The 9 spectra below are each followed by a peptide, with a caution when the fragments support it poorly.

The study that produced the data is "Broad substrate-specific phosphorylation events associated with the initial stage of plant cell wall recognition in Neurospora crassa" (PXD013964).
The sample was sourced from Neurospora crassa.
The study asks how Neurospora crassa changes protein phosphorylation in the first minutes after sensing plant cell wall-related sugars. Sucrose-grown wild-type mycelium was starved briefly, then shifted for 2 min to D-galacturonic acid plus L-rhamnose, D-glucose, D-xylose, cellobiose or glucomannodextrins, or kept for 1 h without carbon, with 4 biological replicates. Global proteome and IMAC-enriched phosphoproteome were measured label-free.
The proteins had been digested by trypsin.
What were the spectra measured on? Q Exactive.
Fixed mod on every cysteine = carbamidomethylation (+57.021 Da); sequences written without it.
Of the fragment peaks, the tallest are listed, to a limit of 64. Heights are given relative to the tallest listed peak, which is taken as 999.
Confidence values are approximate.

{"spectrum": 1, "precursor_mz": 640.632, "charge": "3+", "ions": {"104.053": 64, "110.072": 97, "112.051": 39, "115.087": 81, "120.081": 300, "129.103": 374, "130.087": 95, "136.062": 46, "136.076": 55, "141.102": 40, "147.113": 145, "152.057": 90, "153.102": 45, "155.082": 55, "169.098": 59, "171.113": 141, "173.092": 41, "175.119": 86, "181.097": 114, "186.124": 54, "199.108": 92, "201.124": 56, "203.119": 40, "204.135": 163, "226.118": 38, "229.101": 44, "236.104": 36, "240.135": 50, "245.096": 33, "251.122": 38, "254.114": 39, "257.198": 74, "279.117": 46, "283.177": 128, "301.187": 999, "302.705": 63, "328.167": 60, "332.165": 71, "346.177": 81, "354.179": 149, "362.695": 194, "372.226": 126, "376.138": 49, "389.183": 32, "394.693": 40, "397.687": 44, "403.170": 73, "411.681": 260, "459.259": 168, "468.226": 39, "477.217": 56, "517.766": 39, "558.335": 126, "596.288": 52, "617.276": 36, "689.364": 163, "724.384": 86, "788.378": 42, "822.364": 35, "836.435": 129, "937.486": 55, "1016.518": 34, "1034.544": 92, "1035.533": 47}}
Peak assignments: {"imm. M": 104.053, "imm. F": 120.081, "b2^2+": 129.103, "y1-NH3": 130.087, "internal AP-CO": 141.102, "y1": 147.113, "internal PG": 155.082, "internal AP": 169.098, "internal PT-CO": 171.113, "internal PT-H2O": 181.097, "y2-H2O": 186.124, "internal PT": 199.108, "y2": 204.135, "internal APG": 226.118, "internal PM": 229.101, "internal M(ox)P": 245.096, "internal FM-CO": 251.122, "b2": 257.198, "internal FM": 279.117, "y3-H2O": 283.177, "y3": 301.187, "internal PTF-H2O": 328.167, "internal PTF": 346.177, "y4": 372.226, "internal PMM(ox)": 376.138, "b7-H3PO4^2+": 394.693, "y5": 459.259, "internal PTFM": 477.217, "y10^2+": 517.766, "y6": 558.335, "y7": 689.364, "b7-H3PO4": 788.378, "b7-CH4SO": 822.364, "y8": 836.435, "y9": 937.486, "y10-H2O": 1016.518, "y10": 1034.544}
Peptide: KKSS(ph)PMM(ox)PTFMVSAPGK
Confidence: 0.55
Alternative assignments: KKS(ph)SPMM(ox)PTFMVSAPGK (0.20); KKS(ph)SPM(ox)MPTFMVSAPGK (0.20)
Positional isomers that this scan does not fully resolve.
Organism: Neurospora crassa

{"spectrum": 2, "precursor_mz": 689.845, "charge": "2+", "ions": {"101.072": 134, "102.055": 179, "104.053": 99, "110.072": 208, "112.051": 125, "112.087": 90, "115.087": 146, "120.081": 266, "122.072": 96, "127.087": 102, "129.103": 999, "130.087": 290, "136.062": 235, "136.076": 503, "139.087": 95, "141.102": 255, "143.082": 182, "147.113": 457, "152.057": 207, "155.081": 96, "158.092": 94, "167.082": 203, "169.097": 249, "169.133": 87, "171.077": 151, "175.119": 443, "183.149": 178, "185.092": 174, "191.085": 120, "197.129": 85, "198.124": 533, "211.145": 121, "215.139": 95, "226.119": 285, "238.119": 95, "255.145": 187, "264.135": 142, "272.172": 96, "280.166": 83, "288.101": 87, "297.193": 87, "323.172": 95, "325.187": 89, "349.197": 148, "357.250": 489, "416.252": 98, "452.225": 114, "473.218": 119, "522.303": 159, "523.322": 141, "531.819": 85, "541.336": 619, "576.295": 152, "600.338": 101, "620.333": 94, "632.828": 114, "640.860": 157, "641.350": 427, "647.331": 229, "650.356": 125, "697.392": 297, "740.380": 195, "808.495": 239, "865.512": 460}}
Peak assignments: {"imm. M": 104.053, "y1-H2O": 129.103, "y1-NH3": 130.087, "y1": 147.113, "a2": 191.085, "internal GPA": 226.119, "b3-H3PO4": 288.101, "internal GPAV": 325.187, "y3": 357.250, "b5-H3PO4": 473.218, "y5-H2O": 523.322, "y11-H3PO4^2+": 531.819, "y5": 541.336, "parent-H3PO4^2+": 640.860, "b8-H3PO4": 740.380, "y8": 808.495, "y9": 865.512}
Peptide: SMS(ph)KGPAVPSPLK
Confidence: 0.75
Alternative assignments: S(ph)MSKGPAVPSPLK (0.20)
Positional isomers that this scan does not fully resolve.
Organism: Neurospora crassa

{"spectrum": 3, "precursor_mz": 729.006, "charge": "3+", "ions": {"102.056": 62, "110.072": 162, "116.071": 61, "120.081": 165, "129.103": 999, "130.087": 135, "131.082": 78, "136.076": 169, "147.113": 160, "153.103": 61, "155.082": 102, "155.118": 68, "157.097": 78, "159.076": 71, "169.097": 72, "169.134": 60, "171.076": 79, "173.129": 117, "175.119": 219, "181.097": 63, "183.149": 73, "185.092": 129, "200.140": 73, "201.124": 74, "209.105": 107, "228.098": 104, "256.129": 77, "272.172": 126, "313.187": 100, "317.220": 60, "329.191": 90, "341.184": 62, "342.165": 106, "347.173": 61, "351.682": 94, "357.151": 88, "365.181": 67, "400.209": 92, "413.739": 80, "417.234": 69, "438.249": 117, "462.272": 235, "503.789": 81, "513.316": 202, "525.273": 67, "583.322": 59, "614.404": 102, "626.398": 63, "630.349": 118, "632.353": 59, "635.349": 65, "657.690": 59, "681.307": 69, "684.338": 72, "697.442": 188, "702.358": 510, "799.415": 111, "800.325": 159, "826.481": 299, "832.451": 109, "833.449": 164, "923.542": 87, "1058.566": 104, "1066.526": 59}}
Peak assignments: {"imm. F": 120.081, "y1-H2O": 129.103, "y1-NH3": 130.087, "y1": 147.113, "b6-H3PO4^2+": 351.682, "b7-H3PO4^2+": 400.209, "y7^2+": 413.739, "y8^2+": 462.272, "y9-H3PO4^2+": 503.789, "internal PDITR": 583.322, "y5": 614.404, "y12-H2O^2+": 684.338, "b6-H3PO4": 702.358, "b7-H3PO4": 799.415, "b6": 800.325, "y7": 826.481, "y8": 923.542}
Peptide: S(ph)FTRLDPPST(ph)PPDITRPK
Confidence: 0.65
Alternative assignments: SFT(ph)RLDPPST(ph)PPDITRPK (0.20)
Positional isomers that this scan does not fully resolve.
Organism: Neurospora crassa

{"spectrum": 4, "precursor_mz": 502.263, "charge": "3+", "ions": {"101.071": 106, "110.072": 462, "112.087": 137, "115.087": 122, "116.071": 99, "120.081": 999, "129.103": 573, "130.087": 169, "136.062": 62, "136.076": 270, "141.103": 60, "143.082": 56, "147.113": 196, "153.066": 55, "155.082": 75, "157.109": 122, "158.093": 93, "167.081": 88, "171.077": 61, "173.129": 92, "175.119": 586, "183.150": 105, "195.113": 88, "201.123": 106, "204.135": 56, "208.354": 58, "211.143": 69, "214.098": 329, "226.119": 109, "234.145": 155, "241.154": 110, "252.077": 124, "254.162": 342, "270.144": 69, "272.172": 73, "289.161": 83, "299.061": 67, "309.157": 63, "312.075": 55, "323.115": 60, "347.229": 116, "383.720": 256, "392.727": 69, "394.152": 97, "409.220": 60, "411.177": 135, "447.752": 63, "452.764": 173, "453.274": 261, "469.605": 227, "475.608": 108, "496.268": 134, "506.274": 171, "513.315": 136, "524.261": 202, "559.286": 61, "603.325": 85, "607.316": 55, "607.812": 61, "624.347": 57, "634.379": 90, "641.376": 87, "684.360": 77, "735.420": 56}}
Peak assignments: {"imm. Q": 101.071, "imm. R-NH3": 112.087, "b2^2+": 157.109, "y1-NH3": 158.093, "y1": 175.119, "b4-H3PO4^2+": 241.154, "b7-H3PO4^2+": 383.720, "b8-H3PO4^2+": 447.752, "parent-H3PO4^3+": 469.605, "parent-H2O^3+": 496.268, "y4": 513.315, "y5-NH3": 624.347, "y5": 641.376}
Peptide: RRVS(ph)GLDQPLQR
Confidence: 0.90
Alternative assignments: none
Modified residues: phosphorylation on S4
Formula: C59H106N23O21P
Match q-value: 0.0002
Organism: Neurospora crassa

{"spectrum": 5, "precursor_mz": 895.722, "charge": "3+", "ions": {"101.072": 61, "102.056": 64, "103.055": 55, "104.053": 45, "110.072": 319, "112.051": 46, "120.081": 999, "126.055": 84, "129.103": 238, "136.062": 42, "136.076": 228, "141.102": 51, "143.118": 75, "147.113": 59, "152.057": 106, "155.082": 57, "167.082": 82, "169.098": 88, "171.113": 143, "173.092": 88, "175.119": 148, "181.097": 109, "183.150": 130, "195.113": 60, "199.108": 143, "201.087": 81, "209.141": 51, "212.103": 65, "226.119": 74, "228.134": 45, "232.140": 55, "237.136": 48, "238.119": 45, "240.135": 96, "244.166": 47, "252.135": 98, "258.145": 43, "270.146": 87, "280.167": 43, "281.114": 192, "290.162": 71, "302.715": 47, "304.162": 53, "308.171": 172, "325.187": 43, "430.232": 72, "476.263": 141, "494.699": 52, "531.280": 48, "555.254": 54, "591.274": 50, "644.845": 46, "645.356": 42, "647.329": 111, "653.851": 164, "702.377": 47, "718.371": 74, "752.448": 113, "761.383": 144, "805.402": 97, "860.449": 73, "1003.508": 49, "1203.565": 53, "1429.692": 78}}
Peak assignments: {"imm. E": 102.056, "imm. H": 110.072, "a2": 143.118, "b2": 171.113, "y1": 175.119, "internal GLS-H2O": 240.135, "internal GLS": 258.145, "b3-H2O": 290.162, "y2": 304.162, "b3": 308.171, "y5": 591.274, "y7": 761.383, "y8": 860.449, "y13": 1429.692}
Peptide: AVHVDS(ph)NGSGHDPDDELVGLSAEER
Confidence: 0.50
Alternative assignments: AVHVDSNGS(ph)GHDPDDELVGLSAEER (0.40)
Positional isomers that this scan does not fully resolve.
Organism: Neurospora crassa

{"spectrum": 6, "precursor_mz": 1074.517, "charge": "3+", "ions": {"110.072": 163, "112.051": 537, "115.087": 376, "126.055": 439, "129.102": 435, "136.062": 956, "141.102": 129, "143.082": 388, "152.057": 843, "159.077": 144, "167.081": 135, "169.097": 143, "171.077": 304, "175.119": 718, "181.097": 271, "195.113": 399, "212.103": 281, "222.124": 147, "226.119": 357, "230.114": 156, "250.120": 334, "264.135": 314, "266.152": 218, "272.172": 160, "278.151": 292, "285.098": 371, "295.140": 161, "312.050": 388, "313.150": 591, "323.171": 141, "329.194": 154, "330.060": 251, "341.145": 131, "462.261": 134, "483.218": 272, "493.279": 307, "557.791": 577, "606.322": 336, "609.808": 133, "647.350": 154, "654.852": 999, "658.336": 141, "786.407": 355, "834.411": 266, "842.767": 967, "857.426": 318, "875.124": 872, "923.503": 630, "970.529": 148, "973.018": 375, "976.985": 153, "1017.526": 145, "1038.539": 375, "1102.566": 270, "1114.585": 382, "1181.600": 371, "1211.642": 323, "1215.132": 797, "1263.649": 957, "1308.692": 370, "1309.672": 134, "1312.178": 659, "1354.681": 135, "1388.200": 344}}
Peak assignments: {"a2": 115.087, "b2": 143.082, "internal AS": 159.077, "y1": 175.119, "internal PP": 195.113, "b3-H2O": 212.103, "y4-H2O^2+": 222.124, "internal PQ": 226.119, "b3": 230.114, "b4-H2O": 313.150, "internal PPQ": 323.171, "y11^2+": 557.791, "y12^2+": 606.322, "y6": 647.350, "y13^2+": 654.852, "y19^2+": 973.018, "y10": 1017.526, "y20^2+": 1038.539, "y21^2+": 1102.566, "y11": 1114.585, "y12": 1211.642, "y23^2+": 1215.132, "y24^2+": 1263.649, "y13": 1308.692, "y25^2+": 1312.178}
Peptide: AASTST(ph)PPPQQMSARPPQPPPPTTAVSASQR
Confidence: 0.65
Alternative assignments: AASTS(ph)TPPPQQMSARPPQPPPPTTAVSASQR (0.10); AAST(ph)STPPPQQMSARPPQPPPPTTAVSASQR (0.10); AAS(ph)TSTPPPQQMSARPPQPPPPTTAVSASQR (0.05)
Positional isomers that this scan does not fully resolve.
Organism: Neurospora crassa

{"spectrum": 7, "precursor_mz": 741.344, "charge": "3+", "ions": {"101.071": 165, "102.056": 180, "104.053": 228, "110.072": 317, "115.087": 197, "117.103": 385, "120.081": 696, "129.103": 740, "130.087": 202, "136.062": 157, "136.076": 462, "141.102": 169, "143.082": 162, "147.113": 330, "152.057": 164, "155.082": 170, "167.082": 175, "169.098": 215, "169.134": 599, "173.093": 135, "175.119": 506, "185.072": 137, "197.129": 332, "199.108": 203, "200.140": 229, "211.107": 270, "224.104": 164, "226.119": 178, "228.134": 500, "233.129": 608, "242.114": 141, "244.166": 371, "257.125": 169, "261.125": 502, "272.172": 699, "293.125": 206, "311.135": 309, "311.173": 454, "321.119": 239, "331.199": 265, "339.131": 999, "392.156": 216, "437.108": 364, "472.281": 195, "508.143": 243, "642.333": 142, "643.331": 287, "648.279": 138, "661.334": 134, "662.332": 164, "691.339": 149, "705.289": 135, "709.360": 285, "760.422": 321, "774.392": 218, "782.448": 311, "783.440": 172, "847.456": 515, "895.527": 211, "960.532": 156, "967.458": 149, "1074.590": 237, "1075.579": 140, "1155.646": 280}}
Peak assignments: {"imm. Q": 101.071, "imm. M": 104.053, "y1-H2O": 129.103, "y1-NH3": 130.087, "y1": 147.113, "y2": 244.166, "internal AGQ": 257.125, "internal PVN": 311.173, "y3": 331.199, "b4-H3PO4": 339.131, "b4": 437.108, "b5": 508.143, "y8": 760.422, "y9": 847.456, "y10": 960.532, "y11": 1074.590, "y12-H2O": 1155.646}
Peptide: (pyro)-QS(ph)SAAGQAGMPVNLSGTGLTSPK
Confidence: 0.60
Alternative assignments: (pyro)-QSS(ph)AAGQAGMPVNLSGTGLTSPK (0.30)
Positional isomers that this scan does not fully resolve.
Organism: Neurospora crassa

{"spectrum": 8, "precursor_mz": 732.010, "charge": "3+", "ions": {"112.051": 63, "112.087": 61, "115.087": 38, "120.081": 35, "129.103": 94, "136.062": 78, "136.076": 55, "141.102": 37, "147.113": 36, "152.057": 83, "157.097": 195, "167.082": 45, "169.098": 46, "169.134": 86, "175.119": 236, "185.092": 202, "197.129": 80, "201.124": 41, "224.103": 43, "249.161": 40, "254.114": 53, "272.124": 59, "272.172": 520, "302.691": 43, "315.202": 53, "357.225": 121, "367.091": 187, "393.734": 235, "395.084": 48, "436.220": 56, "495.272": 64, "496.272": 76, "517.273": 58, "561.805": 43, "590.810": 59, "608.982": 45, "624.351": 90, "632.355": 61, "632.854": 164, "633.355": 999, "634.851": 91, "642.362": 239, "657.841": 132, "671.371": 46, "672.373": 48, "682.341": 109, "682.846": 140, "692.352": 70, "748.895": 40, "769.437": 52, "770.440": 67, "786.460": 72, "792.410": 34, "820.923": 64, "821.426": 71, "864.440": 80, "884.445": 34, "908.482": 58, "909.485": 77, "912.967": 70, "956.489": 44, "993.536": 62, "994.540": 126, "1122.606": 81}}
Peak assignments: {"imm. R-NH3": 112.087, "a2": 157.097, "b2-H2O": 167.082, "y1": 175.119, "b2": 185.092, "b3-H2O": 254.114, "b3": 272.124, "y7^2+": 393.734, "y5": 517.273, "y13^2+": 657.841, "y14-H3PO4^2+": 692.352, "y15-H3PO4^2+": 748.895, "y7-NH3": 769.437, "y7": 786.460, "y16-H3PO4^2+": 792.410, "y17-H3PO4^2+": 820.923, "y17-H3PO4^2+ M+1": 821.426, "y18-H3PO4^2+": 864.440, "y19-H3PO4^2+": 912.967}
Peptide: SPSPSGSLS(ph)PSSAADLRPSSAR
Confidence: 0.98
Alternative assignments: none
Modified residues: phosphorylation on S9
Formula: C86H145N28O37P
Organism: Neurospora crassa

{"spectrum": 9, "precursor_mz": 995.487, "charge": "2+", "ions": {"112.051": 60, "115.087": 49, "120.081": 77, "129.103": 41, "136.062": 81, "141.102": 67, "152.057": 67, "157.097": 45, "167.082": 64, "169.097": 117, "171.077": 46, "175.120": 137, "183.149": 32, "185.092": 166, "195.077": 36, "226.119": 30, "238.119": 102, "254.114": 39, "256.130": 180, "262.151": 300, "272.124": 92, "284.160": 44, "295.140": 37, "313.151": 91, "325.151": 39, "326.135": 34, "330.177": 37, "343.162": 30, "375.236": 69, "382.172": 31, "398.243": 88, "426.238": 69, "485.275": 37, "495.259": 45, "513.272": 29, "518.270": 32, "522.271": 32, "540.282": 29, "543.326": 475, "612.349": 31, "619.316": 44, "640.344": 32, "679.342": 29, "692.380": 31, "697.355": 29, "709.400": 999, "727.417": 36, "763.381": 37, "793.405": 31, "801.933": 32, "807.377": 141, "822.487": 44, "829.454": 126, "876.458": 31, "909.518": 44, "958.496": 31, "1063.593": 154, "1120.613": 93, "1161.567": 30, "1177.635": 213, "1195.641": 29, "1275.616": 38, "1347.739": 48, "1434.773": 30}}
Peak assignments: {"internal PA-CO": 141.102, "internal PA": 169.097, "y1": 175.120, "b2-H2O": 185.092, "internal SPA-H2O": 238.119, "internal SPA": 256.130, "y2": 262.151, "b3-H2O": 272.124, "internal PASG": 313.151, "internal SPAS": 343.162, "y3": 375.236, "internal PASGL": 426.238, "y5": 543.326, "y6-H3PO4": 612.349, "b8-H2O": 697.355, "y7-H3PO4": 709.400, "y18-H3PO4^2+": 801.933, "y7": 807.377, "y8-H3PO4": 822.487, "y9-H3PO4": 909.518, "y11-H3PO4": 1063.593, "y12-H3PO4": 1120.613, "y11": 1161.567, "y13-H3PO4": 1177.635, "y13": 1275.616, "y15-H3PO4": 1347.739, "y16-H3PO4": 1434.773}
Peptide: TTSPASGLGGPGSIPS(ph)PAISR
Confidence: 0.99
Alternative assignments: none
Modified residues: phosphorylation on S16
Formula: C81H137N24O32P
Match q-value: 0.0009
Organism: Neurospora crassa